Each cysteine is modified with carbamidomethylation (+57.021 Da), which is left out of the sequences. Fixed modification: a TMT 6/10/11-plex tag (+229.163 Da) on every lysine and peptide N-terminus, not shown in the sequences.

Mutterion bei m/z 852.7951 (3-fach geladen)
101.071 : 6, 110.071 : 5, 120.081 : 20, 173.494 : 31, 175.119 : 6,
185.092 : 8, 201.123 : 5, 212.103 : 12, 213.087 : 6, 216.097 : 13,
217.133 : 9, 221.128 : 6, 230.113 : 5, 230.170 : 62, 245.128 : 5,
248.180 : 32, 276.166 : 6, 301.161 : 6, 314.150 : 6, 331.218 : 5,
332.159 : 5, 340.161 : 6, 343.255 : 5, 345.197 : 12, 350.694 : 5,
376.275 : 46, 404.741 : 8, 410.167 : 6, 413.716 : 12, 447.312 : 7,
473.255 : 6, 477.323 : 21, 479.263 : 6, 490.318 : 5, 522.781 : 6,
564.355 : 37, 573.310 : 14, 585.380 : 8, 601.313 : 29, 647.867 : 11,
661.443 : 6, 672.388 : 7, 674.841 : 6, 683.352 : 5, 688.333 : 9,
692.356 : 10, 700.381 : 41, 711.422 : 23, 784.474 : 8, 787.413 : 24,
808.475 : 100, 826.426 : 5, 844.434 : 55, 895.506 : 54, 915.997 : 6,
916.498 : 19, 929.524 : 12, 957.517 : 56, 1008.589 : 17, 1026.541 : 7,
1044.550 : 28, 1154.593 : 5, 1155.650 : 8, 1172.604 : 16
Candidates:
1. ENQVSGLSQQTFLSPFSTK (prob. 0.99)
Elemental formula: C108[13C]8H184N26[15N]2O36 | Share of listed intensity explained: 75% | Backbone bonds with an ion: 16 of 18 | Order taken from the database: E1-N2, Q10-T11
Annotated peaks:
101.071  immonium Q
120.081  immonium F
185.092  internal SP
201.123  internal LS
212.103  internal QT-H2O
216.097  internal SQ
217.133  internal PF-CO
230.113  internal QT
230.170  tag ion
245.128  internal PF
314.150  internal SPF-H2O
331.218  a1
332.159  internal SPF
376.275  y1
404.741  y5²⁺
473.255  b2
477.323  y2
564.355  y3
601.313  b3
672.388  a4
683.352  b4-NH3
700.381  b4
711.422  y4
787.413  b5
808.475  y5
826.426  b6-H2O
844.434  b6
895.506  y6
929.524  a7
957.517  b7
1008.589  y7
1026.541  b8-H2O
1044.550  b8
1154.593  b9-H2O
1155.650  y8
1172.604  b9

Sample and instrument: In terms of species, the sample is from Sus scrofa domesticus. Experimental condition: strain: Large White; material: myocardial tissue. Proteins were proteolysed with trypsin. Which instrument and fragmentation? Orbitrap Fusion and HCD.